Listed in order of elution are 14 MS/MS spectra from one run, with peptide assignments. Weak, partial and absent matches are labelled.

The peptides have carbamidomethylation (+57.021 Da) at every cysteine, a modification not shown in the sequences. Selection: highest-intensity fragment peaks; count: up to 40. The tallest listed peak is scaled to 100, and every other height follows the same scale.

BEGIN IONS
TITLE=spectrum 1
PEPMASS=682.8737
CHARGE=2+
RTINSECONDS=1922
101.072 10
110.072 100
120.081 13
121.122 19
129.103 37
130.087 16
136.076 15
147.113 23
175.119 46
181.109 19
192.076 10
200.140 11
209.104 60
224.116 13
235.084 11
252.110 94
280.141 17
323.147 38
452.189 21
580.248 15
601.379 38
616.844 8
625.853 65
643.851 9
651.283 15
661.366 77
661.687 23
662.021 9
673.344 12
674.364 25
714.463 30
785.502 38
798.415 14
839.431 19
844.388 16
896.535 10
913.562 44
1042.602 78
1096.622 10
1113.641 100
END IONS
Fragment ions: y1 +R 175.119 | y5 601.379 | y6 +I 714.463 | y7 +A 785.502 | y8 +Q 913.562 | y9 +E 1042.602 | y10 +A 1113.641 | y11²⁺ +H 625.853 | b2 +(+43.01)-AH 252.110 | b3 +A 323.147 | b4 +E 452.189 | b5 +Q 580.248 | b6 +A 651.283 | y8-NH3 896.535 | y10-NH3 1096.622 | y11-H2O²⁺ 616.844 | a2 224.116 | prec-NH3²⁺ 674.364 | int(HA-CO) 181.109 | int(HA) 209.104 | imm Q 101.072 | imm H 110.072
ID: (+43.01)-AHAEQAIGQLKR
Probability: 0.99
Modified residues: carbamylation on the N-terminus
Observed mass: 1363.733 Da

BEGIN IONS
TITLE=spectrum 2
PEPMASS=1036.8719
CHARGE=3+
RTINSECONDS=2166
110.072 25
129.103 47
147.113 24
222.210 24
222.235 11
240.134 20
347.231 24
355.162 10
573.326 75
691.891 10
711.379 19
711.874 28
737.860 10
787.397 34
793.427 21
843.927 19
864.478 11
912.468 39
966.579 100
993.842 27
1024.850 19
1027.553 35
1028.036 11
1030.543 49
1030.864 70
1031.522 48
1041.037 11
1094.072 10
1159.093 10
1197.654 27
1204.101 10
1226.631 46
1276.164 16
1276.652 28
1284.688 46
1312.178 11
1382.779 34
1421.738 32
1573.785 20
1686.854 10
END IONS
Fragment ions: y1 +K 147.113 | y3 +SL 347.231 | y5 +PE 573.326 | y7 +YK 864.478 | y8 +Y 1027.553 | y10 +GI 1197.654 | y11 +S 1284.688 | y12 +H 1421.738 | y12²⁺ 711.379 | y20²⁺ 1094.072 | y22²⁺ +HQ 1226.631 | y23²⁺ +V 1276.164 | b7 793.427 | b14²⁺ 737.860 | b15 +V 1573.785 | b15²⁺ 787.397 | b16 +I 1686.854 | b16²⁺ 843.927 | b17²⁺ +H 912.468 | b20²⁺ +SGI 1041.037 | b22²⁺ +YY 1204.101 | y1-H2O 129.103 | b2-H2O 240.134 | b3-H2O 355.162 | prec-H2O³⁺ 1030.543 | prec-NH3³⁺ 1030.864 | imm H 110.072 | y12²⁺ isotope 711.874
ID: EKDLAVHQTGHNSGVIHSGIYYKPESLK isolated at M+1
Probability: 0.90
Modified residues: none
Observed mass: 3107.594 Da (M+1 peak)

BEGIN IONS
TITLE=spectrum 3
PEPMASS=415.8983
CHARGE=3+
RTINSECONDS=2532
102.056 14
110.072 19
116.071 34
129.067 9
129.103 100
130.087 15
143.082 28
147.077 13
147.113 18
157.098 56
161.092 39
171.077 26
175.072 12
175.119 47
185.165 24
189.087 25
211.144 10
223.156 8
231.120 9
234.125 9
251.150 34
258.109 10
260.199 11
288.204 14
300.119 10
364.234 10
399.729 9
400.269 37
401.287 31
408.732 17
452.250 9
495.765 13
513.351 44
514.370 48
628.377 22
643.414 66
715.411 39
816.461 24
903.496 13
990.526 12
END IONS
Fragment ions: y1 +R 175.119 | y3 +PK 400.269 | y4 +L 513.351 | y5 +D 628.377 | y6 +S 715.411 | y7 +T 816.461 | y7²⁺ 408.732 | y8 +S 903.496 | y8²⁺ 452.250 | y9 +S 990.526 | y9²⁺ 495.765 | b1 +(+43.01)-L 157.098 | y7-H2O²⁺ 399.729 | a1 129.103 | int(SS-CO) 147.077 | int(ST-CO) 161.092 | int(ST-H2O) 171.077 | int(SS) 175.072 | int(ST) 189.087 | int(LP) 211.144
ID: (+43.01)-LVSSTSDLPKR
Probability: 0.99
Modified residues: carbamylation on the N-terminus
Observed mass: 1244.673 Da

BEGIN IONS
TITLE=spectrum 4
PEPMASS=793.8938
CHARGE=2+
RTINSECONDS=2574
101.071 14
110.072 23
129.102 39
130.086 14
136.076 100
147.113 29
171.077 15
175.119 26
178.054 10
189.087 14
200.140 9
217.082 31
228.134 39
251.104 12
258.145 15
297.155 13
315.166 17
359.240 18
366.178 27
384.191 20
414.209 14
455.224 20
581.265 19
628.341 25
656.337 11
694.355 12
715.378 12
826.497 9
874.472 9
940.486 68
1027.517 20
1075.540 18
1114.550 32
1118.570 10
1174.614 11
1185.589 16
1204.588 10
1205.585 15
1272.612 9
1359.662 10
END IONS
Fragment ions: y1 +R 175.119 | y3 +AL 359.240 | y6 +PGD 628.341 | y7 +S 715.378 | y9 +PQ 940.486 | y10 +S 1027.517 | y11 +S 1114.550 | y12 +A 1185.589 | y13 +S 1272.612 | y14 +S 1359.662 | b2 +(+43.01)-AI 228.134 | b3 +S 315.166 | b3-H2O 297.155 | b4-H2O 384.191 | b5-H2O 455.224 | a2 200.140 | imm Q 101.071
ID: (+43.01)-AISSASSPQSPGDALR
Probability: 0.99
Modified residues: carbamylation on the N-terminus
Observed mass: 1585.773 Da

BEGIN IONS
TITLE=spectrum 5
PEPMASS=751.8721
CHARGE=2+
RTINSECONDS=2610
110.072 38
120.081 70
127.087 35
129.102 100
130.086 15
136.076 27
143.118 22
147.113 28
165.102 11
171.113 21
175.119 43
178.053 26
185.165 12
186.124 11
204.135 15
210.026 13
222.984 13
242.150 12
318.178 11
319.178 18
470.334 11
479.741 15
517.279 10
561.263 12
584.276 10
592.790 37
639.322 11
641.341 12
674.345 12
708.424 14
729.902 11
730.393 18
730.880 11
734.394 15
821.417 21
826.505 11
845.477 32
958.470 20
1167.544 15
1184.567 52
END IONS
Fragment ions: y1 +K 147.113 | y2 +G 204.135 | y3 +N 318.178 | y5 +NE 561.263 | y6 +L 674.345 | y7 +F 821.417 | y8 +H 958.470 | y8²⁺ 479.741 | y10 +PE 1184.567 | y10²⁺ 592.790 | b2 +(+43.01)-FK 319.178 | y1-H2O 129.102 | y1-NH3 130.086 | y2-H2O 186.124 | imm H 110.072 | imm F 120.081
ID: (+43.01)-FKPEHFLNENGK
Probability: 0.99
Modified residues: carbamylation on the N-terminus
Observed mass: 1501.730 Da

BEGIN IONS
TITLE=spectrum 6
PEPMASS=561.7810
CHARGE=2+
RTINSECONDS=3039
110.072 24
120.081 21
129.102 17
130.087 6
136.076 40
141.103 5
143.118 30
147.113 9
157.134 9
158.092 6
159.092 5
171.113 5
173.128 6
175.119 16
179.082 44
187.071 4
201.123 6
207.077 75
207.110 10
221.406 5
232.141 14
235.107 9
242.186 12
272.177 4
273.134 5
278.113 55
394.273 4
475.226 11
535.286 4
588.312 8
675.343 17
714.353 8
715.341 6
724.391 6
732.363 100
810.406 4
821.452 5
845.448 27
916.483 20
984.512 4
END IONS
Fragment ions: y1 +R 175.119 | y2 +G 232.141 | y4 +NE 475.226 | y5 +L 588.312 | y6 +S 675.343 | y7 +G 732.363 | y8 +I 845.448 | y9 +A 916.483 | b1 +(+43.01)-Y 207.077 | b2 +A 278.113 | y1-NH3 158.092 | y7-H2O 714.353 | y7-NH3 715.341 | a1 179.082 | int(IG-CO) 143.118 | int(IG) 171.113 | int(SL-CO) 173.128 | int(EG) 187.071 | int(SL) 201.123 | imm Y 136.076
ID: (+43.01)-YAIGSLNEGR
Probability: 0.99
Modified residues: carbamylation on the N-terminus
Observed mass: 1121.547 Da

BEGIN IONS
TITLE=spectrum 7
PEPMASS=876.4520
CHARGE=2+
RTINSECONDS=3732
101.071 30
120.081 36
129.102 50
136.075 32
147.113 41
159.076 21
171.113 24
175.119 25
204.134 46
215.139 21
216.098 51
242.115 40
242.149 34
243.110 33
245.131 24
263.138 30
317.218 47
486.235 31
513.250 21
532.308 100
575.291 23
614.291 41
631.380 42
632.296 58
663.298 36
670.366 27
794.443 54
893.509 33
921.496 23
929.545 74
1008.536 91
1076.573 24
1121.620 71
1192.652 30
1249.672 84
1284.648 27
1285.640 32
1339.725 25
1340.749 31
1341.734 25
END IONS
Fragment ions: y1 +K 147.113 | y2 +G 204.134 | y3 +L 317.218 | y5 +SQ 532.308 | y6 +V 631.380 | y7 +Y 794.443 | y8 +V 893.509 | y9 +D 1008.536 | y10 +I 1121.620 | y11 +A 1192.652 | y12 +G 1249.672 | b2 +AS 159.076 | y1-H2O 129.102 | b3-H2O 242.115 | int(LG) 171.113 | int(TN) 216.098 | int(QL) 242.149 | int(NQ) 243.110 | int(VY) 263.138 | imm Q 101.071 | imm Y 136.075
ID: ASTNQGAIDVYVSQLGK isolated at M+1
Probability: 0.90
Modified residues: none
Observed mass: 1750.889 Da (M+1 peak)

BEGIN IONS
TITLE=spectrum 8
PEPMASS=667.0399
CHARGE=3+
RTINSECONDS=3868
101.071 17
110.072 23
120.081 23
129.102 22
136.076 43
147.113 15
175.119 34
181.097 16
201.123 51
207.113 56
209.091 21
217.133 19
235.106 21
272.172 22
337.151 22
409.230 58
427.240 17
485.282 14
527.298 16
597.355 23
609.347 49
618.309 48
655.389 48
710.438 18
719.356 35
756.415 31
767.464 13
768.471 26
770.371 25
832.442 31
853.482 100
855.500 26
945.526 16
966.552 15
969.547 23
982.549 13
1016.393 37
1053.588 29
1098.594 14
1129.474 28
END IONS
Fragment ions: y1 +K 147.113 | y6 618.309 | y7 +T 719.356 | y8 +L 832.442 | y9 +L 945.526 | b5 597.355 | b6 +L 710.438 | b7 +G 767.464 | b9 +SQ 982.549 | b10 +A 1053.588 | b10²⁺ 527.298 | y1-H2O 129.102 | b3-H2O²⁺ 175.119 | imm Q 101.071 | b7 isotope 768.471
ID: RPLMVLGSQALLTPTSADK isolated at M+1
Probability: 0.90
Modified residues: none
Observed mass: 1998.098 Da (M+1 peak)

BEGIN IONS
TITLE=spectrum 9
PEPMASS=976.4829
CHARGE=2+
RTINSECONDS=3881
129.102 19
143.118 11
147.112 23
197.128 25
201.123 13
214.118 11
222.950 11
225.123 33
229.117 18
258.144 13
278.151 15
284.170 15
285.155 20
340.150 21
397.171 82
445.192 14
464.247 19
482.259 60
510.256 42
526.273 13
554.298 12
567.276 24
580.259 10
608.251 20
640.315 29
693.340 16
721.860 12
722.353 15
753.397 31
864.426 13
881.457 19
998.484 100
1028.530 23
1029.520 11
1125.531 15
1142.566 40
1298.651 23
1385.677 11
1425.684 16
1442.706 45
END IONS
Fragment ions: y1 +K 147.112 | y2 +H 284.170 | y4 +NQ 526.273 | y5 +N 640.315 | y6 +L 753.397 | y7 +Q 881.457 | y8 +F 1028.530 | y9 +N 1142.566 | y11 +GV 1298.651 | y12 +S 1385.677 | y12²⁺ 693.340 | y13 +G 1442.706 | y13²⁺ 721.860 | y16²⁺ +DGI 864.426 | b2 +(-17.03)-QI 225.123 | b3 +D 340.150 | b4 +G 397.171 | b5 +I 510.256 | b6 +G 567.276 | y1-H2O 129.102 | y9-NH3 1125.531 | y13-NH3 1425.684 | a2 197.128 | a5 482.259 | int(ID-CO) 201.123 | int(VN) 214.118 | int(ID) 229.117 | int(IGS) 258.144
ID: (-17.03)-QIDGIGSGVNFQLNNQHK
Probability: 0.99
Modified residues: cyclisation to pyroglutamate on the N-terminus
Observed mass: 1950.951 Da

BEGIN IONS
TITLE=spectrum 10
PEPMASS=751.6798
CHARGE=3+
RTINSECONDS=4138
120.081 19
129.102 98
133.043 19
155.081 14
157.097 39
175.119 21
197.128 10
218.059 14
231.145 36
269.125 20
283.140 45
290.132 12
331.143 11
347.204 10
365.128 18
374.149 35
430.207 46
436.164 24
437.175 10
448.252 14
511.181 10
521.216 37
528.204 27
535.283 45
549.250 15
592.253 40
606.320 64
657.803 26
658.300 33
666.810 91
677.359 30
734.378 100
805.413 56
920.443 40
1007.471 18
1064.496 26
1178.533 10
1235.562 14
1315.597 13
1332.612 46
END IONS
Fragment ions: y1 +R 175.119 | y3 +TA 347.204 | y4 +T 448.252 | y5 +S 535.283 | y6 +A 606.320 | y7 +A 677.359 | y8 +G 734.378 | y9 +A 805.413 | y10 +D 920.443 | y11 +S 1007.471 | y12 +G 1064.496 | y13 +N 1178.533 | y14 +G 1235.562 | y15 +P 1332.612 | y15²⁺ 666.810 | b1 +(+43.01)-I 157.097 | b3 +GC 374.149 | b4 +F 521.216 | b5 +A 592.253 | y15-H2O²⁺ 657.803 | y15-NH3²⁺ 658.300 | a1 129.102 | int(PG) 155.081 | int(GC) 218.059 | int(PGN) 269.125 | int(STT) 290.132 | int(GCF) 365.128 | int(GCFA) 436.164 | int(PGNGSD) 528.204 | imm F 120.081 | imm C(cam) 133.043
ID: (+43.01)-IGCFALSEPGNGSDAGAASTTAR
Probability: 0.99
Modified residues: carbamylation on the N-terminus
Observed mass: 2252.018 Da

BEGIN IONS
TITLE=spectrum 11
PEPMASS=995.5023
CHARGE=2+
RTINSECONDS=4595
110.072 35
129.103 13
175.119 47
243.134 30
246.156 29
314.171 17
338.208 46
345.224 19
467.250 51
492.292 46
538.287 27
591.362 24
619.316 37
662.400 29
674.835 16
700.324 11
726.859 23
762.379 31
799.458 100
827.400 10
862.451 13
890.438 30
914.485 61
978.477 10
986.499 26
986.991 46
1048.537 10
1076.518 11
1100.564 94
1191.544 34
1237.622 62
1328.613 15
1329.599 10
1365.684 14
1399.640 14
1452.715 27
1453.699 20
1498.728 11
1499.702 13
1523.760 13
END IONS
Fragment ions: y1 +R 175.119 | y2 +A 246.156 | y3 +V 345.224 | y4 +F 492.292 | y5 +V 591.362 | y6 +A 662.400 | y7 +H 799.458 | y8 +D 914.485 | y9 +W 1100.564 | y10 +H 1237.622 | y10²⁺ 619.316 | y11 +Q 1365.684 | y12 +S 1452.715 | y12²⁺ 726.859 | y13 +A 1523.760 | y13²⁺ 762.379 | b3 +(-17.03)-QLL 338.208 | b4 +E 467.250 | b5 +A 538.287 | b8 +SQH 890.438 | b9 +W 1076.518 | b10 +D 1191.544 | b11 +H 1328.613 | b12 +A 1399.640 | b12²⁺ 700.324 | y11-NH3²⁺ 674.835 | prec-H2O²⁺ 986.499 | prec-NH3²⁺ 986.991 | int(LE) 243.134 | int(LEA) 314.171 | imm H 110.072
ID: (-17.03)-QLLEASQHWDHAVFVAR
Probability: 0.99
Modified residues: cyclisation to pyroglutamate on the N-terminus
Observed mass: 1988.990 Da

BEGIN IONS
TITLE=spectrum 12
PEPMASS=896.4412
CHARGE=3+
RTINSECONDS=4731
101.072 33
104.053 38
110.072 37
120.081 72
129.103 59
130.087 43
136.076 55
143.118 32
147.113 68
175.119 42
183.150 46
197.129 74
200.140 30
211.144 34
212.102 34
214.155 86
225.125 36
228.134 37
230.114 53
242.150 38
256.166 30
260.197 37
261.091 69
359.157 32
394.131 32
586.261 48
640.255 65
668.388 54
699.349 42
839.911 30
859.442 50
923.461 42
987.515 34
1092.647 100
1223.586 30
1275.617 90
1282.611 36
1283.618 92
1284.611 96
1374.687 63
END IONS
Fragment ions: y1 +K 147.113 | y2 +L 260.197 | y8 987.515 | y11 +GCA 1275.617 | y12 +V 1374.687 | y16²⁺ 923.461 | y22²⁺ 1223.586 | b2 +QL 242.150 | y1-H2O 129.103 | y1-NH3 130.087 | b2-NH3 225.125 | b6-H2O 640.255 | a1 101.072 | a2 214.155 | int(TQE) 359.157 | imm H 110.072 | imm Y 136.076
ID: QLGDN(+0.98)EAITQEIVGCAHLENYALK
Probability: 0.45
Other candidates: QLGDNEAITQEIVGCAHLENYALK isolated at M+1 (prob. 0.35); Q(+0.98)LGDNEAITQEIVGCAHLENYALK (prob. 0.05)
Observed mass: 2686.302 Da

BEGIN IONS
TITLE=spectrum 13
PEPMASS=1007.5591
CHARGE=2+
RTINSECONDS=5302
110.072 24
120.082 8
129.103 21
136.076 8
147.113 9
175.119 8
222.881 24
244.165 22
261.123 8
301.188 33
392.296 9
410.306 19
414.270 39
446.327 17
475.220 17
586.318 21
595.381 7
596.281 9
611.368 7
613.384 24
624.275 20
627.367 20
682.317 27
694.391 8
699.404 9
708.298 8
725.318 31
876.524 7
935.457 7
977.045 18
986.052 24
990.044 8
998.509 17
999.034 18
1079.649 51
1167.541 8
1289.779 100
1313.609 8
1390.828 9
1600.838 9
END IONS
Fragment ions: y1 +K 147.113 | y2 +P 244.165 | y3 +G 301.188 | y4 +I 414.270 | y6 +GD 586.318 | y7 +I 699.404 | y11 1079.649 | y13 +PL 1289.779 | y14 +T 1390.828 | b5 624.275 | b6 +T 725.318 | b8 +PL 935.457 | b15 1600.838 | y1-H2O 129.103 | b6-NH3 708.298 | a5 596.281 | prec-NH3²⁺ 999.034 | imm H 110.072
ID: (+43.01)-SLQDHTPLPGIIIGDIGPK
Probability: 0.90
Modified residues: carbamylation on the N-terminus
Observed mass: 2013.104 Da

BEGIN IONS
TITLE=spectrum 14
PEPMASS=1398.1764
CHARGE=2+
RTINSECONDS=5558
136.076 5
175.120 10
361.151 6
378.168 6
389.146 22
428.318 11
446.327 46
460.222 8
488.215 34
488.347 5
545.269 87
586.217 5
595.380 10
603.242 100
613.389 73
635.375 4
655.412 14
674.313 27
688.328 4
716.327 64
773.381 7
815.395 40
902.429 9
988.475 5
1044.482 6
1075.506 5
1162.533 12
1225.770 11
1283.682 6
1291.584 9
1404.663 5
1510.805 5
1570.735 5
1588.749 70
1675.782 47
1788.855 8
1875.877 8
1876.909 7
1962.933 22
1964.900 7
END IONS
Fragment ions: y1 +R 175.120 | y5 545.269 | y6 +E 674.313 | y7 +V 773.381 | y9 +SQ 988.475 | y10 +S 1075.506 | y11 +S 1162.533 | y12 +E 1291.584 | y13 +L 1404.663 | y15 +PS 1588.749 | y16 +S 1675.782 | y17 +L 1788.855 | y19 +SS 1962.933 | y15-H2O 1570.735 | b3-NH3 389.146 | b4-NH3 488.215 | b5-NH3 603.242 | b6-NH3 716.327 | b7-NH3 815.395 | b8-NH3 902.429 | int(YVD) 378.168 | imm Y 136.076
ID: QNYVDLVSSLSPSLESSSQVEPGTDR isolated at M+1
Probability: 0.90
Modified residues: none
Observed mass: 2794.338 Da (M+1 peak)

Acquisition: The sample originates from Homo sapiens. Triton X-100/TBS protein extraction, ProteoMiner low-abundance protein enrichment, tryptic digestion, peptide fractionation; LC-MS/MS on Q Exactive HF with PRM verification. Conditions of this sample: material: liver tissue; method: LC-MS/MS, Q Exactive HF. The peptides result from digestion with trypsin. Frag. method: HCD.